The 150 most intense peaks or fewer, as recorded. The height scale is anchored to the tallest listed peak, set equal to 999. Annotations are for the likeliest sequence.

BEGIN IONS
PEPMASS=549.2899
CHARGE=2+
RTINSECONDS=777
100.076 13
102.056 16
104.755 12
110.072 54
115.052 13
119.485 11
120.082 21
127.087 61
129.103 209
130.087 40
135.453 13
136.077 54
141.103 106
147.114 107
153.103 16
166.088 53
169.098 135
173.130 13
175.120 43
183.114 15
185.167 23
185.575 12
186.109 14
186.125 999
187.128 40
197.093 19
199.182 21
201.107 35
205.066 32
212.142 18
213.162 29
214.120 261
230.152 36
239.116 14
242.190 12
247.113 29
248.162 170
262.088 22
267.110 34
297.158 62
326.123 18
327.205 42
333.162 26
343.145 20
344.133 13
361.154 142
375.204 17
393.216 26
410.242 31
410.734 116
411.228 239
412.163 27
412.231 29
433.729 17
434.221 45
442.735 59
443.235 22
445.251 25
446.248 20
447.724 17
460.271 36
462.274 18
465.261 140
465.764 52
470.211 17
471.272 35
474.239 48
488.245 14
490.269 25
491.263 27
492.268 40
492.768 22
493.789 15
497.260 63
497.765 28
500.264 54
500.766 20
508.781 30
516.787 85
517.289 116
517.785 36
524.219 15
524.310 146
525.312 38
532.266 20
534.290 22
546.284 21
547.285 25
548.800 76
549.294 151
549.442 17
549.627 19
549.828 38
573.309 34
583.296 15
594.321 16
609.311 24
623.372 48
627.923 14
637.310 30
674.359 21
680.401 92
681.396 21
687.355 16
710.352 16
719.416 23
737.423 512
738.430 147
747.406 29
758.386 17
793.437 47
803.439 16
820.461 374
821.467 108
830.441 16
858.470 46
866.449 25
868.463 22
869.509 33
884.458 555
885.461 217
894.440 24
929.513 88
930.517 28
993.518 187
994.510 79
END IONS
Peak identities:
ion	m/z
y1+ +K	147.114
y2+ +T	248.162
y3+ +Y	411.228
y4+ +L	524.310
y6+ +GV	680.401
y7+ +G	737.423
y8+ +M(ox)	884.458
y8++	442.735
y9++ +V	492.268
b2+ +NV	214.120
b3+ +M(ox)	361.154
b7+	687.355
y1-H2O+	129.103
y1-NH3+	130.087
y2-H2O+	230.152
y3-H2O+	393.216
y7-H2O+	719.416
y8-CH4SO+	820.461
y8-H2O+	866.449
y8-CH4SO++	410.734
y8-H2O++	433.729
y8-NH3++	434.221
y9-CH4SO++	460.271
b2-NH3+	197.093
b3-CH4SO+	297.158
b3-H2O+	343.145
b3-NH3+	344.133
a2+	186.125
a3+	333.162
precursor-CH4SO++	517.289
internal-GG	115.052
internal-VL-CO	185.167
internal-M(ox)G	205.066
internal-VL	213.162
internal-VM(ox)	247.113
internal-M(ox)GG	262.088
internal-GGVL	327.205
Y immonium	136.077
a2+ isotope	187.128
y3+ isotope	412.231
y8++ isotope	443.235
y9++ isotope	492.768
y4+ isotope	525.312
y7+ isotope	738.430
y8-CH4SO+ isotope	821.467
y8+ isotope	885.461
Ranking:
1. NVM(ox)GGVLYTK [0.99]
PTMs: oxidation on M3
Calculated mass: 1096.5587 Da
Mass error: +6.0 ppm
Explained intensity: 65%
Bond coverage: 8 of 9
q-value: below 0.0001
Protein match: Protein FixC (DEACI_2543, A0A8S0VXG4)
Taxon: Acididesulfobacillus acetoxydans
Observed mass: 1096.565 Da
Order not fixed by the main ion series: G5-V6

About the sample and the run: organism=Acididesulfobacillus acetoxydans. The protein sample was treated with trypsin for digestion. The fragmentation method was HCD, and the measurements were made on Orbitrap Exploris 480.